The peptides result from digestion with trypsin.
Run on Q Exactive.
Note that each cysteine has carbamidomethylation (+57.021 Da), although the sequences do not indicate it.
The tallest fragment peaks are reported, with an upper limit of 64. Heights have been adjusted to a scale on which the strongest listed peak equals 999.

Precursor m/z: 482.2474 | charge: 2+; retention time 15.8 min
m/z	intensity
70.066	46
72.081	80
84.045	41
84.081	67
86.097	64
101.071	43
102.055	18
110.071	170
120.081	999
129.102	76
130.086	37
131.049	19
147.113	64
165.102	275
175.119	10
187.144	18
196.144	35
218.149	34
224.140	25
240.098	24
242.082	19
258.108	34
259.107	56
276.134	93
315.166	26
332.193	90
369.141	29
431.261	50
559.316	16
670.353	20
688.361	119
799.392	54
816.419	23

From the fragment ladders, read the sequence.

Precursor m/z = 482.2474, charge = 2+, neutral mass = 962.480 Da.

For the y series, read from the C-terminus and start from water plus a proton (19.018):
y1 147.113: +128.095 = K
y2 218.149: +71.036 = A
y3 332.193: +114.044 = N
y4 431.261: +99.068 = V
y5 559.316: +128.055 = Q
y6 688.361: +129.045 = E
y7 816.419: +128.058 = Q
Spacing between the final y ion and MH+: 147.07 = F

The peptide FQEQVNAK is the match, with a theoretical mass of 962.482 Da.

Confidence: 0.99
Assignments: 147.113 -> y1, 218.149 -> y2, 332.193 -> y3, 431.261 -> y4, 559.316 -> y5, 688.361 -> y6, 816.419 -> y7, 276.134 -> b2, 129.102 -> y1-H2O, 130.086 -> y1-NH3, 315.166 -> y3-NH3, 670.353 -> y6-H2O, 799.392 -> y7-NH3, 259.107 -> b2-NH3, 240.098 -> int QE-H2O, 258.108 -> int QE, 72.081 -> imm. V, 84.045 -> imm. E-H2O, 84.081 -> imm. K-NH3, 101.071 -> imm. Q, 102.055 -> imm. E, 120.081 -> imm. F